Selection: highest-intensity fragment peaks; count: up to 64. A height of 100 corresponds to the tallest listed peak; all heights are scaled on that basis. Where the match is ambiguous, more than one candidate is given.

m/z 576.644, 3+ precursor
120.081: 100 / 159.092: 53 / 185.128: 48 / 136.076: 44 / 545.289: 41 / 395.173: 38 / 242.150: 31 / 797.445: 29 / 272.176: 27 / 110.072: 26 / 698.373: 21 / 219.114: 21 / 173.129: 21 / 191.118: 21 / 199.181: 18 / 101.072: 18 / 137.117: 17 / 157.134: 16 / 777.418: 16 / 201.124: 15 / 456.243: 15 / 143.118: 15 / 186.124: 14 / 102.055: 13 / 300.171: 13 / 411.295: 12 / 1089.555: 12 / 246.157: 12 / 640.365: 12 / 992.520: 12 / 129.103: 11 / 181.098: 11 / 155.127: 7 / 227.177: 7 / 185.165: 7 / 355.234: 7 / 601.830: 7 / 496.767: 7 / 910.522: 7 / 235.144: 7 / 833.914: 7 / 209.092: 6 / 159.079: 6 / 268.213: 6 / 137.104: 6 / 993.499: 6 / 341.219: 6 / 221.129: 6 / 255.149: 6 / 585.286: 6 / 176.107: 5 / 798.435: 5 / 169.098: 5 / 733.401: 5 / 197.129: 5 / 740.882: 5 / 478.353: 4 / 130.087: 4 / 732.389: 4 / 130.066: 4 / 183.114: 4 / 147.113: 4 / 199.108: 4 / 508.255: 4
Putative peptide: EPWLLPSQHNDIIR(+10)
ID confidence: 99%
Modified residues: a heavy SILAC label on R14
Calculated monoisotopic mass: 1726.9030 Da
Intensity explained: 35%
Backbone bonds with an ion: 7 of 13
Protein match: Neutral alpha-glucosidase AB (GANAB, Q14697)
Location: 685-698
Observed mass: 1726.910 Da
Ion assignments:
101.072  imm. Q
102.055  a(1)
110.072  imm. H
159.092  imm. W
185.128  y(1)
199.108  a(2)
209.092  b(2)-H2O
255.149  y(4)-NH3^2
395.173  b(3)-H2O
411.295  y(3)
456.243  int(NDII)
496.767  y(8)^2
508.255  b(4)-H2O
545.289  y(9)^2
601.830  y(10)^2
640.365  y(5)
777.418  y(6)
992.520  y(8)

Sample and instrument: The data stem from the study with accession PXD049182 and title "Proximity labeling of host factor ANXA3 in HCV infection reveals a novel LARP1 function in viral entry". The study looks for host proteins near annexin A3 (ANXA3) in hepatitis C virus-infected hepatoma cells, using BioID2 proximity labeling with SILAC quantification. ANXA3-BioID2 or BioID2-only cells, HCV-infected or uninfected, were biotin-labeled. Recorded for this sample: organism: Homo sapiens; hepatitis C virus; strain: Huh7.5; material: cell lysate streptavidin pull-down; extract: biotinylated proteins, streptavidin enrichment, in-gel trypsin digest. Digested with trypsin. MS instrument: Q Exactive | fragmentation: HCD.